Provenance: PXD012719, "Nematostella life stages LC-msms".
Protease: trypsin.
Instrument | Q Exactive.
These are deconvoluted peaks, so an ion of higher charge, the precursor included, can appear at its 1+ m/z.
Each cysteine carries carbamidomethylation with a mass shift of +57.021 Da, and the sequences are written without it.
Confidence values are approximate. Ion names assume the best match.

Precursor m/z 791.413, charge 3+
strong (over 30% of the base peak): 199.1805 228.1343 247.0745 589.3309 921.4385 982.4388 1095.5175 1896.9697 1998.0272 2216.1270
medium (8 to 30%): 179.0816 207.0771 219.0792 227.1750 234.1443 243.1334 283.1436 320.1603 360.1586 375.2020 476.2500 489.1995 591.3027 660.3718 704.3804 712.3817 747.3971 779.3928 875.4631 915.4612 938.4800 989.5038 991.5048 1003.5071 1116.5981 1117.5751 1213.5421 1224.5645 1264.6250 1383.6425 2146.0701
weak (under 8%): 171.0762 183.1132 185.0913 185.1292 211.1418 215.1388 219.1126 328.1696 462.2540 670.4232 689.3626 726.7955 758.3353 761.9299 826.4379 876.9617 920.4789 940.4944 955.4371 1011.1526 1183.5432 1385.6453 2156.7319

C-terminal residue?
Lysine, written K.

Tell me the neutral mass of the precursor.
That works out to 2371.217 Da: (m/z − 1.00728) × 3.

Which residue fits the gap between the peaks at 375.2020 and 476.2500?
The distance between the peaks is 101.0480, which fits the residue mass of threonine (T), 101.0477.

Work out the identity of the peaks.
- int II-28, 199.1805
- int AF, 219.1126
- int II, 227.1750
- b2, 228.1343
- int AFT, 320.1603
- b3, 375.2020
- b4, 476.2500
- y6, 589.3309
- y7, 660.3718
- y14^2+, 712.3817
- y8, 747.3971
- y15^2+, 761.9299
- y16^2+, 826.4379
- y9, 875.4631
- y17^2+, 876.9617
- y18^2+, 920.4789
- y10, 1003.5071
- y11, 1116.5981
- y19, 1896.9697
- y20, 1998.0272
- y22, 2216.1270

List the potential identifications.
[Carbamyl]-IAFTGSTEVGHIIQQSAGASNLK
Estimated confidence: good
Next best: n/a

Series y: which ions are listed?
y6, y7, y8, y9, y10, y11, y14, y15, y16, y17, y18, y19, y20 and y22.